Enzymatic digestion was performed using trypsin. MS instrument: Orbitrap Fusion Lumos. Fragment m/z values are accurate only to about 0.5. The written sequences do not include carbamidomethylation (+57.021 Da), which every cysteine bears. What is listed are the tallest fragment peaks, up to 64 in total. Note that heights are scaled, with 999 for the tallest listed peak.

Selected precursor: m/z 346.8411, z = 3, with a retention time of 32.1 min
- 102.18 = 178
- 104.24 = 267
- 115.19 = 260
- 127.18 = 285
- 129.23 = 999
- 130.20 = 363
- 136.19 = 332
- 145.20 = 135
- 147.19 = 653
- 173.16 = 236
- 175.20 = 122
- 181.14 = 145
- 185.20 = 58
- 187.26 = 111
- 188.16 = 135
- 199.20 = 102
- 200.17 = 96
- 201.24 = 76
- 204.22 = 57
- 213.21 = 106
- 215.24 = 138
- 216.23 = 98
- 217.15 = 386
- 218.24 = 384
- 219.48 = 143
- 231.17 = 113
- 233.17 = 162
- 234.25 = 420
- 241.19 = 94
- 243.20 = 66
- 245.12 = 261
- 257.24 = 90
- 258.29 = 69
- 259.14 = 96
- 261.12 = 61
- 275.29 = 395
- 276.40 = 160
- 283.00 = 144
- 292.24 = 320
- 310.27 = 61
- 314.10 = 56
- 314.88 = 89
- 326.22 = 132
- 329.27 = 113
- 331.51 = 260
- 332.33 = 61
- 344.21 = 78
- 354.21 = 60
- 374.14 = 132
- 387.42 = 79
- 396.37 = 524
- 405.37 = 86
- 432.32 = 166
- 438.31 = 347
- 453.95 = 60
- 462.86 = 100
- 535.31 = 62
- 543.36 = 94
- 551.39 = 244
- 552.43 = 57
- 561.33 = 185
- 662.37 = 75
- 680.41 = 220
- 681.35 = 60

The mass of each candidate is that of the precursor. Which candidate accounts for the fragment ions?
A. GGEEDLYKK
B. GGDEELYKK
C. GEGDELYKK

B fits best. Count of matched b and y ions: 8 for A, 10 for B and 8 for C.

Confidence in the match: almost certain
Fragment matches: b2+ = 115.19, y1-H2O+ = 129.23, imm Y = 136.19, y1+ = 147.19, y2-H2O+ = 257.24, y2+ = 275.29, b6-H2O++ = 292.24, y6++ = 405.37, y3+ = 438.31, y7-H2O++ = 453.95, y7++ = 462.86, y4+ = 551.39, y4+ M+1 = 552.43, y5+ = 680.41, y5+ M+1 = 681.35